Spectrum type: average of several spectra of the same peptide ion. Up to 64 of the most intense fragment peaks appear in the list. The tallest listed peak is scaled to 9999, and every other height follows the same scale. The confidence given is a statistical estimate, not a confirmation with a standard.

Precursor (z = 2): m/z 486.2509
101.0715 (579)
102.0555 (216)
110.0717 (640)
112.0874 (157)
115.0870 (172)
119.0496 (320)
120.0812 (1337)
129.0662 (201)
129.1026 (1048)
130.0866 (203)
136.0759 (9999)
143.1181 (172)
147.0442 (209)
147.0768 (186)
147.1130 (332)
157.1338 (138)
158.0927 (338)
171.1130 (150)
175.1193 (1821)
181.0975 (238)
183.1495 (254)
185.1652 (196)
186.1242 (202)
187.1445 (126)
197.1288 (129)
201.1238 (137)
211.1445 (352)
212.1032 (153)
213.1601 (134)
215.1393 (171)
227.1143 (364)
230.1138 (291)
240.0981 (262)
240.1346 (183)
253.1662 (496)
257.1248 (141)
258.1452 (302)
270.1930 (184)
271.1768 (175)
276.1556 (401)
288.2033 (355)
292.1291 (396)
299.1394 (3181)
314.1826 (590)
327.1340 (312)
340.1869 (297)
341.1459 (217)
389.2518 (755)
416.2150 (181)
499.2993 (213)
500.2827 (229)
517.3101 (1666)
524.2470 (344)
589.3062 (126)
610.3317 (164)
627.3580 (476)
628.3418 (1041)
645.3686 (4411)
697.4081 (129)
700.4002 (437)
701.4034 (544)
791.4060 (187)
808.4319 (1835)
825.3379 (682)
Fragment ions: y1 = 175.12, y2 = 288.20, y3 = 389.25, y4 = 517.31, y5 = 645.37, y6 = 808.43, b2 = 327.13, y1-NH3 = 158.09, y2-H2O = 270.19, y2-NH3 = 271.18, y4-H2O = 499.30, y4-NH3 = 500.28, y5-H2O = 627.36, y5-NH3 = 628.34, y5-H2O²⁺ = 314.18, y6-NH3 = 791.41, a2 = 299.14, internal TL-CO = 187.14, internal TL-H2O = 197.13, internal QT-H2O = 212.10, internal TL = 215.14, internal QT = 230.11, internal QQ = 257.12, internal YQ = 292.13, immonium Q = 101.07, immonium R-NH3 = 112.09, immonium Y = 136.08
Likeliest peptide: YYQQTLR
Assignment confidence: 99%
From protein: Cellulose synthase operon protein C (bcsC, P37650)
Position in protein: 407-413
Order not shown by the fragments: none

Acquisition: The sample comes from Escherichia coli. These are HCD spectra.